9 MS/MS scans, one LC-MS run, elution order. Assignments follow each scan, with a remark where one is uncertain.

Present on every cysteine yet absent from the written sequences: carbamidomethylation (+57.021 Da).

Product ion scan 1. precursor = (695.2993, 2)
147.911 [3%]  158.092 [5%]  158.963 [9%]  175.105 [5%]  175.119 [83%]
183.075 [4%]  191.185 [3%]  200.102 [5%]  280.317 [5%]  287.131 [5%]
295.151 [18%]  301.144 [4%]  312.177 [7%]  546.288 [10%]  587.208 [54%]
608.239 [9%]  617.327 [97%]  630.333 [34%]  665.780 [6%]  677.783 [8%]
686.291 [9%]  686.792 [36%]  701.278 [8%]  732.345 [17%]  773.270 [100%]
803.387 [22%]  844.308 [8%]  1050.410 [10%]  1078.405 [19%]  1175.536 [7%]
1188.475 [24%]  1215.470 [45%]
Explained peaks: 175.119 is y1; 312.177 is y2; 546.288 is y4; 617.327 is y5; 732.345 is y6; 803.387 is y7; 200.102 is b2; 287.131 is b3; 587.208 is b5; 773.270 is b7; 844.308 is b8; 1078.405 is b10; 1215.470 is b11; 608.239 is b11++; 158.092 is y1-NH3; 295.151 is y2-NH3; 183.075 is b2-NH3; 686.291 is precursor-H2O++; 686.792 is precursor-NH3++
Suggested sequence: AQSYDADAPHHR + a sodium ion in place of a proton (+21.982 Da) (site open)
Match probability: 0.90

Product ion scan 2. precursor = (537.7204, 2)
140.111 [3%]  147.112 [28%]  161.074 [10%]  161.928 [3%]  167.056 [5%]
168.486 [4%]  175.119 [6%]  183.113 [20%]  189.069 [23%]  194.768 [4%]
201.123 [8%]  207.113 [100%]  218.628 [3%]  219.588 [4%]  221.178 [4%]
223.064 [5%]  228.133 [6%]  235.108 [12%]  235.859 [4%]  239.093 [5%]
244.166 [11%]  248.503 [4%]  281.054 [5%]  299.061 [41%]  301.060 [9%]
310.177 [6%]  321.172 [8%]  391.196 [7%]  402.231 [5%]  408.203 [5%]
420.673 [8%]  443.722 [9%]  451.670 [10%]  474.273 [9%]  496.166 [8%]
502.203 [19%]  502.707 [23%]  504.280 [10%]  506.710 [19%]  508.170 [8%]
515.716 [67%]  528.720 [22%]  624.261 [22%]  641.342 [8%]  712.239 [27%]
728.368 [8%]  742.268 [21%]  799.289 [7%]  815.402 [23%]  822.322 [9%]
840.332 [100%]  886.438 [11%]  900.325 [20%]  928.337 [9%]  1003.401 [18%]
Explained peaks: 147.112 is y1; 624.261 is y6; 840.332 is y8; 420.673 is y8++; 1003.401 is y9; 502.203 is y9++; 235.108 is b2; 742.268 is b7; 799.289 is b8; 928.337 is b9; 822.322 is y8-H2O; 207.113 is a2; 528.720 is precursor-H2O++; 502.707 is y9++ iso1
Suggested sequence: AYSEGPDGEK plus a sodium ion in place of a proton (+21.982 Da), site not determined
Match probability: 0.90

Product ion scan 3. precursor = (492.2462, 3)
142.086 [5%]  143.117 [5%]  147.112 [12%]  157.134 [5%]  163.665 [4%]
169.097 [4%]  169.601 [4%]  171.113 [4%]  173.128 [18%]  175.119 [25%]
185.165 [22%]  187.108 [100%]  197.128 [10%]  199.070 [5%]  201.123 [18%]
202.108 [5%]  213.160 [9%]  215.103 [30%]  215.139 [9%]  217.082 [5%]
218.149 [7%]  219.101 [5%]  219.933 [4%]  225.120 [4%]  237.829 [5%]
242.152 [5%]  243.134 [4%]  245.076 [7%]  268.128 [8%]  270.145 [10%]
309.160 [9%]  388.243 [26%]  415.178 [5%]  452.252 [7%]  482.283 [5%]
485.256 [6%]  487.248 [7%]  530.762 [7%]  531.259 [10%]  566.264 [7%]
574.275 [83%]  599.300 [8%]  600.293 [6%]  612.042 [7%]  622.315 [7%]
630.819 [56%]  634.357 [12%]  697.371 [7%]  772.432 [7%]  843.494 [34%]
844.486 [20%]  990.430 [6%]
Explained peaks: 175.119 is y1; 388.243 is y3; 309.160 is y5++; 487.248 is y8++; 530.762 is y9++; 574.275 is y10++; 630.819 is y11++; 215.103 is b2; 485.256 is y4-H2O; 187.108 is a2; 173.128 is internal IS-CO; 185.165 is internal VI-CO; 201.123 is internal IS; 213.160 is internal VI; 242.152 is internal LQ
Suggested sequence: DVISSLQDNN(+0.98)GRR
Match probability: 0.85
Could also be: DVISSLQDN(+0.98)NGRR 0.10
The fragments leave the site open.

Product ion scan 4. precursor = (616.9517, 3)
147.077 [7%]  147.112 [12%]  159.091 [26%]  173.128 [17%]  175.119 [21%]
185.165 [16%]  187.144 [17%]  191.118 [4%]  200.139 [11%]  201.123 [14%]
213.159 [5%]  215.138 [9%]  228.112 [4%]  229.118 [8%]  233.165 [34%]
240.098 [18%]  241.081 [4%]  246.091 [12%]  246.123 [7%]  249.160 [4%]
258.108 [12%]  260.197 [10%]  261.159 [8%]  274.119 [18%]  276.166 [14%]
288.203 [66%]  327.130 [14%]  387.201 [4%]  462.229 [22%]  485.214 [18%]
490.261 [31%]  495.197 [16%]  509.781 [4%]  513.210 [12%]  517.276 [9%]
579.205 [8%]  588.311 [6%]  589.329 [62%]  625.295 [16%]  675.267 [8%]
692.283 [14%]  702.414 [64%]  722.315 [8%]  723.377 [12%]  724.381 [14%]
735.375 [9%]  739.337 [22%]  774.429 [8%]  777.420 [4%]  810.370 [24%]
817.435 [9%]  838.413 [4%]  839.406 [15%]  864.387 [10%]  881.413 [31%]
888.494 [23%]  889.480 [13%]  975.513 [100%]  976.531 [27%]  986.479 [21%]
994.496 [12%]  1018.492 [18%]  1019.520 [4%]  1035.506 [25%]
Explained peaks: 175.119 is y1; 276.166 is y2; 462.229 is y4; 625.295 is y5; 739.337 is y6; 810.370 is y7; 881.413 is y8; 994.496 is y9; 579.205 is b5; 692.283 is b6; 387.201 is y3-H2O; 722.315 is y6-NH3; 864.387 is y8-NH3; 675.267 is b6-NH3
Suggested sequence: YDAN(+0.98)NIYLAANYGETR
Match probability: 0.60
Could also be: YDANN(+0.98)IYLAANYGETR 0.30
The fragments leave the site open.

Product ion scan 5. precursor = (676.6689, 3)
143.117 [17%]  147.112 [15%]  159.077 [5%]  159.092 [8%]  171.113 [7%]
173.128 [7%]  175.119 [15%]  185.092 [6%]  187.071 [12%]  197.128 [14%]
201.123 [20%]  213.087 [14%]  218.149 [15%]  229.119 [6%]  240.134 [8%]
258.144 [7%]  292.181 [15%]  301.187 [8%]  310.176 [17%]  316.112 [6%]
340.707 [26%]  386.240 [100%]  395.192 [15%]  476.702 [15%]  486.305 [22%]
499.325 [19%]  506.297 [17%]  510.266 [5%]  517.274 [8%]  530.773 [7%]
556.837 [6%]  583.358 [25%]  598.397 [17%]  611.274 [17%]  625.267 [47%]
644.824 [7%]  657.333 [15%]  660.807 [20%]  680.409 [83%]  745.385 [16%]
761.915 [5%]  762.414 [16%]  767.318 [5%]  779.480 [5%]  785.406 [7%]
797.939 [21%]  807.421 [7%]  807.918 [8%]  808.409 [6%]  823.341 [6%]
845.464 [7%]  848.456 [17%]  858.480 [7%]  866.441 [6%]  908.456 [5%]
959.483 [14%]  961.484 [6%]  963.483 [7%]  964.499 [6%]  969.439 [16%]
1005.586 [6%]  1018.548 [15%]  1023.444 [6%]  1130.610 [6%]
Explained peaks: 147.112 is y1; 218.149 is y2; 386.240 is y4; 499.325 is y5; 598.397 is y6; 959.483 is y9; 201.123 is y2-NH3; 240.134 is internal PAA; 258.144 is internal SIG
Suggested sequence: YSTAAGM(+15.99)SIGIDDMVIPAAK with an M+1 precursor
Match probability: 0.85
Could also be: other 0.15

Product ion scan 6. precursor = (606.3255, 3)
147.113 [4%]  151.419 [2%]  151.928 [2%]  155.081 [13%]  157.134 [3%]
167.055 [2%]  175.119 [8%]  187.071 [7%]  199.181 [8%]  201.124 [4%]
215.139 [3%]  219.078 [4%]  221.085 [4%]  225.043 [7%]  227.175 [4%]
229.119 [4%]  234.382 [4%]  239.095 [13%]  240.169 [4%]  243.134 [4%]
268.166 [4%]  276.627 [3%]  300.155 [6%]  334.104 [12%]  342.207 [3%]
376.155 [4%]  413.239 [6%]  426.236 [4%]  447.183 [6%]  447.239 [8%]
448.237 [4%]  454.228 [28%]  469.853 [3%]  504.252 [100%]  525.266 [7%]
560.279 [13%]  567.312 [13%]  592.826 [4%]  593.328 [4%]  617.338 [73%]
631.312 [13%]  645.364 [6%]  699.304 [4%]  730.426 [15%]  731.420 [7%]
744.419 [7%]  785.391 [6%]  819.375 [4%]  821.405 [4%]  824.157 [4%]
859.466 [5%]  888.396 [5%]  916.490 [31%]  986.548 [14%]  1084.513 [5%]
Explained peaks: 175.119 is y1; 447.239 is y4; 504.252 is y5; 617.338 is y6; 730.426 is y7; 859.466 is y8; 916.490 is y9; 219.078 is b2; 334.104 is b3; 447.183 is b4; 560.279 is b5; 631.312 is b6; 785.391 is b8; 1084.513 is b11; 155.081 is b2-CH4SO; 567.312 is b6-CH4SO; 187.071 is internal GE; 199.181 is internal LL-CO; 201.124 is internal DL-CO; 215.139 is internal EI-CO; 227.175 is internal LL; 229.119 is internal DL; 243.134 is internal EI; 268.166 is internal PGI; 300.155 is internal IGE; 376.155 is internal M(+15.99)DL; 413.239 is internal DLLA; 454.228 is internal PGIGE
Suggested sequence: AM(+15.99)DLLAPGIGEIIGGSQR with an M+3 precursor
Match probability: 0.99

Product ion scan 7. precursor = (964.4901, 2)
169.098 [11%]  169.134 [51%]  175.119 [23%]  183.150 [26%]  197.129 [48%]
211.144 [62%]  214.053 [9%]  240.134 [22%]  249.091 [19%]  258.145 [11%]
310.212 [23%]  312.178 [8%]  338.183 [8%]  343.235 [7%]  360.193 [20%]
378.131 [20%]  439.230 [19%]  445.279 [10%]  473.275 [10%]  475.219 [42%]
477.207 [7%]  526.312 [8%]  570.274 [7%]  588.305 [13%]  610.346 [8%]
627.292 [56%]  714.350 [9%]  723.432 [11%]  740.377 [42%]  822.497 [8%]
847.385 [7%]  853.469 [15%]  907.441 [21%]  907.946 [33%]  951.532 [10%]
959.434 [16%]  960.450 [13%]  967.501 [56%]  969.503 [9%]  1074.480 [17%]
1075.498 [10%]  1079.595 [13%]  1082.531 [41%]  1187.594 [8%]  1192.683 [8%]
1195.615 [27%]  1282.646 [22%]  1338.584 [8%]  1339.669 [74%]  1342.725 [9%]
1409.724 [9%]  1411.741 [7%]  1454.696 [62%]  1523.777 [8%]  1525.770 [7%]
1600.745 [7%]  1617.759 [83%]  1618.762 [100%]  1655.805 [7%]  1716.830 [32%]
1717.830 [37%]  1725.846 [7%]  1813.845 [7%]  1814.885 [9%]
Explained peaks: 175.119 is y1; 338.183 is y2; 439.230 is y3; 570.274 is y4; 627.292 is y5; 740.377 is y6; 853.469 is y7; 967.501 is y8; 1082.531 is y9; 1195.615 is y10; 1282.646 is y11; 1339.669 is y12; 1454.696 is y13; 1617.759 is y14; 1716.830 is y15; 907.441 is y16++; 211.144 is b2; 310.212 is b3; 473.275 is b4; 588.305 is b5; 1187.594 is b11; 1600.745 is y14-NH3; 714.350 is b7-H2O; 183.150 is a2; 445.279 is a4; 169.134 is internal PV-CO; 197.129 is internal PV; 240.134 is internal GSL-H2O; 258.145 is internal GSL; 360.193 is internal PVY; 475.219 is internal PVYD; 907.946 is y16++ iso1; 1618.762 is y14 iso1; 1717.830 is y15 iso1
Suggested sequence: IPVYDGSLDNIIGMTYR with an M+1 precursor
Match probability: 0.99

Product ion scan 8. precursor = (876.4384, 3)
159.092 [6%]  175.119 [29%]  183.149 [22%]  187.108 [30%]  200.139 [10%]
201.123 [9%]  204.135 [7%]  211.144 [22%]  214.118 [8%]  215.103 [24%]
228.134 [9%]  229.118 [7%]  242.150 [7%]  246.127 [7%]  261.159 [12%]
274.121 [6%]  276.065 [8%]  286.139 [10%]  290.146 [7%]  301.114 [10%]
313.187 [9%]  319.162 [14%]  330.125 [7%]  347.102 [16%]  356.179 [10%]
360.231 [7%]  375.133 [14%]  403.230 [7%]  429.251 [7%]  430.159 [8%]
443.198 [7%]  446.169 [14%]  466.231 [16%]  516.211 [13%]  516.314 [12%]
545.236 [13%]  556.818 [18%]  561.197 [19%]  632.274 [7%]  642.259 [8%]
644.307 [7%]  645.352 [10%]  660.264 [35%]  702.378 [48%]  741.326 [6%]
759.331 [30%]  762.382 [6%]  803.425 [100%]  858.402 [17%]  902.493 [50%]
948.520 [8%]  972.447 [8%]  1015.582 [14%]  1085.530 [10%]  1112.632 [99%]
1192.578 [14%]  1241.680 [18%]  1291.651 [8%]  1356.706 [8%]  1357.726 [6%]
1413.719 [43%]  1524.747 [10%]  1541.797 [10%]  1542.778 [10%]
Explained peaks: 175.119 is y1; 290.146 is y2; 403.230 is y3; 516.314 is y4; 645.352 is y5; 702.378 is y6; 803.425 is y7; 902.493 is y8; 1015.582 is y9; 1112.632 is y10; 556.818 is y10++; 1241.680 is y11; 1356.706 is y12; 1413.719 is y13; 215.103 is b2; 286.139 is b3; 446.169 is b4; 561.197 is b5; 660.264 is b6; 759.331 is b7; 858.402 is b8; 972.447 is b9; 1085.530 is b10; 1524.747 is y14-NH3; 762.382 is y14-H2O++; 642.259 is b6-H2O; 741.326 is b7-H2O; 187.108 is a2; 632.274 is a6; 183.149 is internal PL-CO; 200.139 is internal NI-CO; 201.123 is internal VT; 211.144 is internal PL; 214.118 is internal VN; 228.134 is internal NI; 229.118 is internal ID; 242.150 is internal IQ; 276.065 is internal CD; 301.114 is internal QGD; 313.187 is internal VVN; 347.102 is internal ACD; 375.133 is internal CDV; 430.159 is internal QGDE
Suggested sequence: DVACDVVVNIQGDEPLVTGELIDR with an M+1 precursor
Match probability: 0.98

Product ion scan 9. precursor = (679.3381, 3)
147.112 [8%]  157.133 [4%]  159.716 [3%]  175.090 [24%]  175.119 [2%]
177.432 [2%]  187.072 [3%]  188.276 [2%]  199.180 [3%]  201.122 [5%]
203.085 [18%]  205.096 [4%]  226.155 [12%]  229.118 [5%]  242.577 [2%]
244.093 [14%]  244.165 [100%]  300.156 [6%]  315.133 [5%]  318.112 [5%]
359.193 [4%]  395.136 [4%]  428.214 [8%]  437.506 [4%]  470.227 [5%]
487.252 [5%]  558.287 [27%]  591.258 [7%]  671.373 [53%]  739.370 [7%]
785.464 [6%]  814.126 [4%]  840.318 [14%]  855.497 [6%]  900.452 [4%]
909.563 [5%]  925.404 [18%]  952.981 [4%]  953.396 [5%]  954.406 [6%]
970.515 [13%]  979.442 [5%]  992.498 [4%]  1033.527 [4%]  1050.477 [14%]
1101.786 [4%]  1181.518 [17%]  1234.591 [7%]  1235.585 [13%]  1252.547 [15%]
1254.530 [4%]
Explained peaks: 147.112 is y1; 244.165 is y2; 359.193 is y3; 487.252 is y4; 558.287 is y5; 671.373 is y6; 855.497 is y8; 970.515 is y9; 739.370 is y14++; 952.981 is y18++; 203.085 is b2; 318.112 is b3; 840.318 is b8; 953.396 is b9; 1181.518 is b11; 1252.547 is b12; 226.155 is y2-H2O; 470.227 is y4-NH3; 175.090 is a2; 925.404 is a9; 187.072 is internal AD; 201.122 is internal IS; 229.118 is internal LD; 244.093 is internal DQ; 300.156 is internal LDA; 428.214 is internal ADQI; 954.406 is b9 iso1
Suggested sequence: MADQISDGILDAILAQDPK with a sodium ion in place of a proton (+21.982 Da); the site is not settled
Match probability: 0.90

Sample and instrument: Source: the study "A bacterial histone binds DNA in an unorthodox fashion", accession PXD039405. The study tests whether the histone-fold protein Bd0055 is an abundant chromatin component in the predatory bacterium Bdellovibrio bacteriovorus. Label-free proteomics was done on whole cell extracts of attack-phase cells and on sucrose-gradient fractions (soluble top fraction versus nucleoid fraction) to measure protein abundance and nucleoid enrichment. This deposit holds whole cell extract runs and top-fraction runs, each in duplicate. Recorded for this sample: organism: Bdellovibrio bacteriovorus; material: cells; extract: whole cell extract; method: Q Exactive, HCD, 120 min gradient. Proteolysis was carried out with trypsin. These are HCD spectra.